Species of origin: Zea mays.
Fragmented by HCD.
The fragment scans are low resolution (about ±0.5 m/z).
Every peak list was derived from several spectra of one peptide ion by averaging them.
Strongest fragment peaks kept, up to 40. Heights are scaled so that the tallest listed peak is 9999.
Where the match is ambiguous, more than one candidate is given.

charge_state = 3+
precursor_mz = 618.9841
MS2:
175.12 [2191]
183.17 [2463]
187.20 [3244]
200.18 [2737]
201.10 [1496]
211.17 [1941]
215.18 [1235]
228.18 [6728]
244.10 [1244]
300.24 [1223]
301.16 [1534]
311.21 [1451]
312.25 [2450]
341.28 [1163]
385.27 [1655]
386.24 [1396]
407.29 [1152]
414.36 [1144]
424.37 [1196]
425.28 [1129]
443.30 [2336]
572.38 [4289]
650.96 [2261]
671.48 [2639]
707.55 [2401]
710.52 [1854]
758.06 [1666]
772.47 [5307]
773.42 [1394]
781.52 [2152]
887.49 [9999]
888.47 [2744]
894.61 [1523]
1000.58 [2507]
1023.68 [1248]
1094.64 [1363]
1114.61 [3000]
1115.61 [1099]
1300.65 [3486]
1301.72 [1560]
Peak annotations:
887.49	y(7)
228.18	b(2)
772.47	y(6)
572.38	y(4)
1300.65	y(11)
1114.61	y(9)
888.47	y(7) 13C
200.18	a(2)
671.48	y(5)
1000.58	y(8)
312.25	y(2)
707.55	y(12)++
443.30	y(3)
650.96	y(11)++
175.12	y(1)
211.17	b(2)-NH3
758.06	y(13)++
1301.72	y(11) 13C
773.42	y(6) 13C
424.37	b(4)-H2O
341.28	b(3)
414.36	a(4)
1115.61	y(9) 13C
Peptide candidates:
#1 INLTLGENIDTVEMHR: firm, 99%
Explained intensity: 71%
Bonds covered: 13 of 15
Order taken from the database: I1-N2, G6-E7